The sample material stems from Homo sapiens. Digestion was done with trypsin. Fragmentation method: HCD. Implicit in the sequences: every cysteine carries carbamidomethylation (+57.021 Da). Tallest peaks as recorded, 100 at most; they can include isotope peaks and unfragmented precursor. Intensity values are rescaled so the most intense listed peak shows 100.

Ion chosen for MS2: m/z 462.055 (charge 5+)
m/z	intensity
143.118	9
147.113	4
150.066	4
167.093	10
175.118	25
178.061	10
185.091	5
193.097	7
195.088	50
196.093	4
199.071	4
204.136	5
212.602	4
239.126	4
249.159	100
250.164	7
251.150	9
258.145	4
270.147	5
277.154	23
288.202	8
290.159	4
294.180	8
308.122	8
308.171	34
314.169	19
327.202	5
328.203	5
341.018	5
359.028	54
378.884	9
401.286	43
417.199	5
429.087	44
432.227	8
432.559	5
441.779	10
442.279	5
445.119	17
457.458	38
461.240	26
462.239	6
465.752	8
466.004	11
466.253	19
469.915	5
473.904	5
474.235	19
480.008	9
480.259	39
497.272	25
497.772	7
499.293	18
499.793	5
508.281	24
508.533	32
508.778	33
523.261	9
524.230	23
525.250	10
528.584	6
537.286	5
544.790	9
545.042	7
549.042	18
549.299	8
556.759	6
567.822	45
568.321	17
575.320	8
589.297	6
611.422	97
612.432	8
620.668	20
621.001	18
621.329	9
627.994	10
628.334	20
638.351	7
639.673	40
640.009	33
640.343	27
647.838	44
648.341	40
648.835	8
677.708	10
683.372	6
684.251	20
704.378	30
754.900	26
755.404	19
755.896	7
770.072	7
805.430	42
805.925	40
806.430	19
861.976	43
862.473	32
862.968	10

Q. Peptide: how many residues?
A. Its length is 19 residues.

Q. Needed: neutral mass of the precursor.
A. Neutral mass: 2305.239 Da; formula: (m/z − 1.00728) × 5.

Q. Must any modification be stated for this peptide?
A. No, there is none to report.

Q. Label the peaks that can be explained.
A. 167.093: int GH-CO | 175.118: y1 | 195.088: int GH | 196.093: int GH isotope | 249.159: a2 | 250.164: a2 isotope | 251.150: int HL | 277.154: b2 | 288.202: y2 | 308.171: int IGH | 378.884: y9^3+ | 401.286: y3 | 432.227: y10^3+ | 432.559: y10^3+ isotope | 441.779: y7^2+ | 442.279: y7^2+ isotope | 469.915: y11^3+ | 499.293: y8^2+ | 499.793: y8^2+ isotope | 537.286: y13^3+ | 567.822: y9^2+ | 568.321: y9^2+ isotope | 611.422: y5 | 620.668: y15^3+ | 621.001: y15^3+ isotope | 639.673: y16^3+ | 640.009: y16^3+ isotope | 640.343: y16^3+ 2nd isotope | 647.838: y10^2+ | 648.341: y10^2+ isotope | 704.378: y11^2+ | 754.900: y12^2+ | 755.404: y12^2+ isotope | 805.430: y13^2+ | 805.925: y13^2+ isotope | 806.430: y13^2+ 2nd isotope | 861.976: y14^2+ | 862.473: y14^2+ isotope | 862.968: y14^2+ 2nd isotope

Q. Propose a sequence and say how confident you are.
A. LYIGHLTTLCHDRDPLILR
Confidence: near certain, 99%
Not ruled out: n/a

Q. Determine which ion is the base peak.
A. Identity of m/z 249.159: a2 - the first 2 residues (LY), charge 1+, minus CO.

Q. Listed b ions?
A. b2.

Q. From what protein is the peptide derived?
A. ELKS/Rab6-interacting/CAST family member 1 (ERC1, Q8IUD2), residues 1025 to 1043.

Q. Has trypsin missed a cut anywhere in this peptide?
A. The count is 1, after R13.